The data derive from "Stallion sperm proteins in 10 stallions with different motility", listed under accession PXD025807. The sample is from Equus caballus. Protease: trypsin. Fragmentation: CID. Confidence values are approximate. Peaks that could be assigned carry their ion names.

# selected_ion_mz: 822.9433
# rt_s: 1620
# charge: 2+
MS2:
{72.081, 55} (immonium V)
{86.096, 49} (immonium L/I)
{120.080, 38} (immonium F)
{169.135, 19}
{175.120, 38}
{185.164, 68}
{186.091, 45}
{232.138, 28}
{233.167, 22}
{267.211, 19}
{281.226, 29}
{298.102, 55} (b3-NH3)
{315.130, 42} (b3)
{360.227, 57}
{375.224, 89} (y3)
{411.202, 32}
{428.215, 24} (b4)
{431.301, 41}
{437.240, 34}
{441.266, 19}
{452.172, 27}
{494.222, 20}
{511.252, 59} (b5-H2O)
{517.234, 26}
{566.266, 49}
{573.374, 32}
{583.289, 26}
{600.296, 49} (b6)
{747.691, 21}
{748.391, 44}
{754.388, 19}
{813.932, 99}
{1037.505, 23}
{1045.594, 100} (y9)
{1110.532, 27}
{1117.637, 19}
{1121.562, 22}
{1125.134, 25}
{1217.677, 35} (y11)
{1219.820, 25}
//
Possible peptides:
1. QGEITAPEFLALVEK - highly likely
Mods: none; Theoretical neutral mass: 1643.8770 Da; Share of listed intensity explained: 38%; Backbone bonds with an ion: 4 of 14; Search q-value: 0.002; Protein: EF-hand calcium-binding domain-containing protein 6 (EFCAB6, A0A9L0TRB5); Residues: 1360-1374; Stretches of unproven order: Q1-E3, T5-A6, P7-L12, V13-K15